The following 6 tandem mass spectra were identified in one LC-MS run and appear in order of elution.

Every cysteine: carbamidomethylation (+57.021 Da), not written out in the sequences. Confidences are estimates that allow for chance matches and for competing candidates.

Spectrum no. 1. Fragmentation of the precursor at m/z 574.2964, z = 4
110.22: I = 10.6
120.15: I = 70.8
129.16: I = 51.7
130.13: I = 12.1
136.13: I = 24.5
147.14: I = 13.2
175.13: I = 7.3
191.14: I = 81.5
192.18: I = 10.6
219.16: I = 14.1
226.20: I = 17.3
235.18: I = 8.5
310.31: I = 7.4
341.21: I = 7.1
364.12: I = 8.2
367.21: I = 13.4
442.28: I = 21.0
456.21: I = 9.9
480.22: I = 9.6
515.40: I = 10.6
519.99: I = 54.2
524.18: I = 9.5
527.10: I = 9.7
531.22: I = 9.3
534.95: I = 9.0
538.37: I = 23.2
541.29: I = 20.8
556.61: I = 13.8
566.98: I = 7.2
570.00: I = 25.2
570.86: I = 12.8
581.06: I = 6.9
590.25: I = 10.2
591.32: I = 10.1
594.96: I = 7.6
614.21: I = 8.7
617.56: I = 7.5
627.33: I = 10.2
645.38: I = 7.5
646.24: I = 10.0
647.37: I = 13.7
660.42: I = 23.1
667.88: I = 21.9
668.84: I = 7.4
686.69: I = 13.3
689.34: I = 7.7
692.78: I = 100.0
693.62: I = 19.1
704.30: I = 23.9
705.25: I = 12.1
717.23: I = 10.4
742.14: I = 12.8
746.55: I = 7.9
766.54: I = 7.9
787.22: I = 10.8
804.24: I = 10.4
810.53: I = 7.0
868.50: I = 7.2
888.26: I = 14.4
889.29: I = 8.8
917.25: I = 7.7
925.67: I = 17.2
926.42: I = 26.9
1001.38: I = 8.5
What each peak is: 147.14 y1, 310.31 y2, 367.21 y3, 480.22 y4, 627.33 y5, 787.22 y6, 888.26 y7, 1001.38 y8, 667.88 y11^2, 868.50 y15^2, 926.42 y16^2, 692.78 y18^3, 219.16 b2, 647.37 b12^2, 704.30 b13^2, 129.16 y1-H2O, 766.54 y13-H2O^2, 191.14 a2, 541.29 b5-H2O or y14^3, 110.22 Imm-H, 120.15 Imm-F, 136.13 Imm-Y, 889.29 y7 M+1
Peptide: AFPKDDASKPVHLTCFIGYK
Chance of being right: 0.99
Runners-up: none found
Error: -0.0 ppm

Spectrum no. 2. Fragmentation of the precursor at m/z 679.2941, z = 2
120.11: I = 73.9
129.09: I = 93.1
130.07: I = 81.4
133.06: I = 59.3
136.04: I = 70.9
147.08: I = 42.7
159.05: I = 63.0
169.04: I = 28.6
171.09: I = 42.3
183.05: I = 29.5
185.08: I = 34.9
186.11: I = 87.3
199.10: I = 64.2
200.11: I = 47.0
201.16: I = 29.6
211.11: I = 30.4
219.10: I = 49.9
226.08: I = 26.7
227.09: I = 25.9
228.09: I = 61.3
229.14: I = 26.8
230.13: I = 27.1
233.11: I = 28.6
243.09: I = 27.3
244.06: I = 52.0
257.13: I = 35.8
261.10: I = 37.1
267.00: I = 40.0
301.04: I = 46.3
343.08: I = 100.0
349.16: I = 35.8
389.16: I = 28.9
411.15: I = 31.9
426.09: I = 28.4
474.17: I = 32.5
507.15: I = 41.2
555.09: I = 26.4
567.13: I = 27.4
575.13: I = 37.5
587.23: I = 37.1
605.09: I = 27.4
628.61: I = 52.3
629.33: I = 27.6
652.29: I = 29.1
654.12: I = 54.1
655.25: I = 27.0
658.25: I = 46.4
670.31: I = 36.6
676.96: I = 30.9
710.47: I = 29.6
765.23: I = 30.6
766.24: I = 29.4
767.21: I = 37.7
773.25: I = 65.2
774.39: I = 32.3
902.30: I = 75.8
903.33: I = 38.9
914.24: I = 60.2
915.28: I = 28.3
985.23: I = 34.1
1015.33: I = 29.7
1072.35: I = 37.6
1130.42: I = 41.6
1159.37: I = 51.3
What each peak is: 133.06 y1, 261.10 y2, 389.16 y4, 575.13 y5, 186.11 b2, 349.16 b3, 243.09 y2-H2O, 169.04 b2-NH3, 670.31 p-H2O^2, 136.04 Imm-Y, 159.05 Imm-W
Peptide: QGYSPSYWAGQN
Chance of being right: 0.98
Runners-up: none found
Error: +0.1 ppm

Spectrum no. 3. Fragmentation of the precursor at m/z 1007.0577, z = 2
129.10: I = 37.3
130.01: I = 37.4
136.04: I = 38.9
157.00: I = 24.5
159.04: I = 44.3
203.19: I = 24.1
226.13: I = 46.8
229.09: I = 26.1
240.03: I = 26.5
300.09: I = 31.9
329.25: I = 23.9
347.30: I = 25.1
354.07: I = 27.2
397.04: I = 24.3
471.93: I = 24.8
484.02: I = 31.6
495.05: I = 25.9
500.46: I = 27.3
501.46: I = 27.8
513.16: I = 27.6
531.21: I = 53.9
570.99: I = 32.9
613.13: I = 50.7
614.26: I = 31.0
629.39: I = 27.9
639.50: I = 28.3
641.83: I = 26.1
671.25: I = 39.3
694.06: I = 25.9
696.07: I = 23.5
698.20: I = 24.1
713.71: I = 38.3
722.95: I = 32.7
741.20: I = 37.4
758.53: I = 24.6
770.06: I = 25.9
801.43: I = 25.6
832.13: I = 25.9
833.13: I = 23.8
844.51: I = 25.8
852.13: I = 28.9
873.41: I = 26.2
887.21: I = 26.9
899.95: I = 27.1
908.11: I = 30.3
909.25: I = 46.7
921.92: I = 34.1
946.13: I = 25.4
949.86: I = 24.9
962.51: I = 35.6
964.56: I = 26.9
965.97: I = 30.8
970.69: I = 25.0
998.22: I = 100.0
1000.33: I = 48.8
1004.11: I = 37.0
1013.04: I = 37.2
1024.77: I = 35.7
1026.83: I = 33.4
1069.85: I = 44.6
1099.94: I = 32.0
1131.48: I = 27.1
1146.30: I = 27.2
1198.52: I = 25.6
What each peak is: 347.30 y3, 531.21 y5, 226.13 b2, 671.25 b7, 129.10 y1-H2O, 513.16 y5-H2O, 397.04 b4-NH3, 998.22 p-H2O^2
Peptide: KPTSSAVAASPALMAVPSSLK
Chance of being right: 0.90
Runners-up: none found
Error: +1.6 ppm | Source protein: PNUTSDm protein (PNUTS, Q70HU3)

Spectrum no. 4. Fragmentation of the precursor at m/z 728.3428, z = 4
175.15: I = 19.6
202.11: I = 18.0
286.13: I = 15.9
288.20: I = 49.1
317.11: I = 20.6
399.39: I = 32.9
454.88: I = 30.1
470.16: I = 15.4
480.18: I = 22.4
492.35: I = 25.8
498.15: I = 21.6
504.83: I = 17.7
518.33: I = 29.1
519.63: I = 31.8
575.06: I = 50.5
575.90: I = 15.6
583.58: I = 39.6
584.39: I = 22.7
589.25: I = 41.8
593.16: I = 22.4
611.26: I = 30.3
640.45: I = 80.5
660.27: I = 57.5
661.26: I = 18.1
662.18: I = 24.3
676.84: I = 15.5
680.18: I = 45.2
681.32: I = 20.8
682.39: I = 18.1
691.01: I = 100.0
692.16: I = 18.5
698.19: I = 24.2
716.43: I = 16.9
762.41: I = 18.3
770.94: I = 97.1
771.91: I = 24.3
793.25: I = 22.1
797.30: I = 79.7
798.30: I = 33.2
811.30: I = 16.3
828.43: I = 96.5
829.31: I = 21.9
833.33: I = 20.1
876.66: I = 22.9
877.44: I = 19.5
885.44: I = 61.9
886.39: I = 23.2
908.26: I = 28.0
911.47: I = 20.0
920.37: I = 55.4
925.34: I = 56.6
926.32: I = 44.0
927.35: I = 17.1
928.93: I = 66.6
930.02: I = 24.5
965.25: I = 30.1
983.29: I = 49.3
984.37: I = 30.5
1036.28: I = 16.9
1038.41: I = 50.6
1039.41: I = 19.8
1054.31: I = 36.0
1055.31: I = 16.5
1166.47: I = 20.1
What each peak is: 175.15 y1, 288.20 y2, 518.33 y4, 589.25 y5, 660.27 y6, 797.30 y7, 399.39 y7^2, 1038.41 y9, 1166.47 y10, 640.45 y11^2, 691.01 y12^2, 770.94 y13^2, 828.43 y14^2, 885.44 y15^2, 928.93 y16^2, 498.15 b4, 611.26 b5, 698.19 b6, 811.30 b7, 480.18 b4-H2O, 593.16 b5-H2O, 680.18 b6-H2O, 793.25 b7-H2O, 1036.28 b10-NH3, 908.26 b8-NH3 or y8-NH3, 925.34 y8 or b8, 661.26 y6 M+1, 681.32 b6-H2O M+1, 798.30 y7 M+1, 1039.41 y9 M+1
Peptide: ECAHLSLNGASNDCTLQLQHAATELR selected as M+1
Chance of being right: 0.90
Runners-up: none found

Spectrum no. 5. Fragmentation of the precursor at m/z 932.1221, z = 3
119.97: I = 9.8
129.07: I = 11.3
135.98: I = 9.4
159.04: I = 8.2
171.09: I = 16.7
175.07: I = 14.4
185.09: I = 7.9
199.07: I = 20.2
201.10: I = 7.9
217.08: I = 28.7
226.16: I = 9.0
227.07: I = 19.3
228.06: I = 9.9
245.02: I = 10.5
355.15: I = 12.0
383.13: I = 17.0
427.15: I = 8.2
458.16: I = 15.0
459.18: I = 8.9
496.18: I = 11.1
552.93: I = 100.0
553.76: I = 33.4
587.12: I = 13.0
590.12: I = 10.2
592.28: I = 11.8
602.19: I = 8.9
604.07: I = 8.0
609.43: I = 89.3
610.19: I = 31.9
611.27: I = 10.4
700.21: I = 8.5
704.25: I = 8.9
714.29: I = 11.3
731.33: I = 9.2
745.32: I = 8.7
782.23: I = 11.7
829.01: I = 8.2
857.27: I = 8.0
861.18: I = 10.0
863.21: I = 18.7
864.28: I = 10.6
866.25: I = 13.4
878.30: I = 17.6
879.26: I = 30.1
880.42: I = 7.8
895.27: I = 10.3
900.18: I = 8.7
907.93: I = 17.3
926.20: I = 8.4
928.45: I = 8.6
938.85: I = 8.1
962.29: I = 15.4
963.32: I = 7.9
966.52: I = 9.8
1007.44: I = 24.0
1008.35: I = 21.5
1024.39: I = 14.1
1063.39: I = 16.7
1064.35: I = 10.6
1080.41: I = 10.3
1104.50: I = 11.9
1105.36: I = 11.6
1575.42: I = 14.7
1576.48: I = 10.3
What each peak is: 458.16 y4, 587.12 y5, 700.21 y6, 863.21 y7, 962.29 y8, 1063.39 y9, 245.02 b2, 866.25 b16^2, 966.52 b18^2, 1104.50 b20^2, 129.07 y1-H2O, 227.07 b2-H2O, 714.29 b7-H2O, 857.27 b16-H2O^2, 907.93 b17-H2O^2, 704.25 a7, 217.08 a2 or y2-NH3, 926.20 p-H2O^3, 119.97 Imm-F, 135.98 Imm-Y, 864.28 y7 M+1, 1064.35 y9 M+1
Peptide: MLSSLSIHQFMGVDNATVYLESHSK
Chance of being right: 0.90
Runners-up: none found
Error: -0.8 ppm | Source protein: LD24355p (Dmel\CG3163, Q9W1C8)

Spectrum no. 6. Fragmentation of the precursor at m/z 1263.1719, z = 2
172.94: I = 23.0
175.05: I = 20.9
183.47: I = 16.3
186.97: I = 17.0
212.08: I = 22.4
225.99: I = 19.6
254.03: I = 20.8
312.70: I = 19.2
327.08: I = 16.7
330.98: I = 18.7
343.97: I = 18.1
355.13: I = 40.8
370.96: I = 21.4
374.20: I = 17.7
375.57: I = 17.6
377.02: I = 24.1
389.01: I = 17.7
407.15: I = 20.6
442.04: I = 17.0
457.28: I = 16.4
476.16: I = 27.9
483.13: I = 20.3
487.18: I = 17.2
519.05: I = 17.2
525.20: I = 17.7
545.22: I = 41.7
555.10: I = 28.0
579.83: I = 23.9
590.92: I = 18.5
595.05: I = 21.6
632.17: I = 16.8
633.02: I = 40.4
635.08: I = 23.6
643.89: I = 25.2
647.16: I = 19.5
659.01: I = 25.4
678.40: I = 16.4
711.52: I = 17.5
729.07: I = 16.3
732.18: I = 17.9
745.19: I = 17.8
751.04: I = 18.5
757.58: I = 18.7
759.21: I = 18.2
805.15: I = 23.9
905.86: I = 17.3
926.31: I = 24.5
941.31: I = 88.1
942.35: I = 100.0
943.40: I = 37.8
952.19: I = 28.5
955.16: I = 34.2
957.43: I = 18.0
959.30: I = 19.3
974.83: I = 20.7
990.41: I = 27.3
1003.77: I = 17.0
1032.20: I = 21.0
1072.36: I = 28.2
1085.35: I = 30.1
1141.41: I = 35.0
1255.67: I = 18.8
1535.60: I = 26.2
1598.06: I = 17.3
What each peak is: 175.05 y1, 545.22 y4, 632.17 y5, 745.19 y6, 941.31 y8, 1141.41 y10, 1535.60 y14, 590.92 b5, 990.41 b9, 186.97 a2
Peptide: DVDFNLQGTPAILTVPVLSPCLR
Chance of being right: 0.90
Runners-up: none found
Error: -2.7 ppm | Source protein: Mediator of RNA polymerase II transcription subunit 14 (MED14, Q9W0P8)

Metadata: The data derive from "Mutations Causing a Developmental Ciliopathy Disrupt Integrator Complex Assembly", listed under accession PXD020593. Species in the dataset: Drosophila melanogaster and Homo sapiens. The study identifies INTS13 germline variants in families with an oral-facial-digital ciliopathy and tests how they affect Integrator complex assembly. These runs are affinity pull-downs from nuclear extracts of S2 cells expressing tagged wild-type INTS13, the two patient-derived INTS13 variants, or INTS15, compared with control pull-downs, to identify co-purifying Integrator subunits. Sample conditions: strain: S2. Digestion of the proteins employed trypsin. What were the spectra measured on? Orbitrap Fusion. Fragment tolerance: 0.5 m/z.